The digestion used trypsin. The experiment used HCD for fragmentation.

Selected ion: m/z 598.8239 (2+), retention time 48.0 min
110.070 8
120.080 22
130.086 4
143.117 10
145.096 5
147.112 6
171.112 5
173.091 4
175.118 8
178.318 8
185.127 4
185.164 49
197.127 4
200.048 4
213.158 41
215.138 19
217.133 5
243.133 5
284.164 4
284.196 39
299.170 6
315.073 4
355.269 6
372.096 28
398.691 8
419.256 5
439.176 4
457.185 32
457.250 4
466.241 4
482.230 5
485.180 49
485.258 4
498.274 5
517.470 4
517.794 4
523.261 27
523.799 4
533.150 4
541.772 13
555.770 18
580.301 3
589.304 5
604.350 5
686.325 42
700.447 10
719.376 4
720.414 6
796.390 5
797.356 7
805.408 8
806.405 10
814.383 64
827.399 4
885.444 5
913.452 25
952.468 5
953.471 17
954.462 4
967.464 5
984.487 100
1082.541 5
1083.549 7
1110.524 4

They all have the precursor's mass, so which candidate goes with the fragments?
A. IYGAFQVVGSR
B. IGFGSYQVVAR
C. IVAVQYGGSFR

C = IVAVQYGGSFR.

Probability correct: 99%
Fragment annotation:
175.118 y1
466.241 y4
523.261 y5
686.325 y6
814.383 y7
913.452 y8
984.487 y9
1083.549 y10
213.158 b2
284.196 b3
797.356 y7-17
398.691 y7-18^2
967.464 y9-17
185.164 a2
143.117 int(VA-28)
171.112 int(VA)
299.170 int(AVQ)
120.080 Imm-F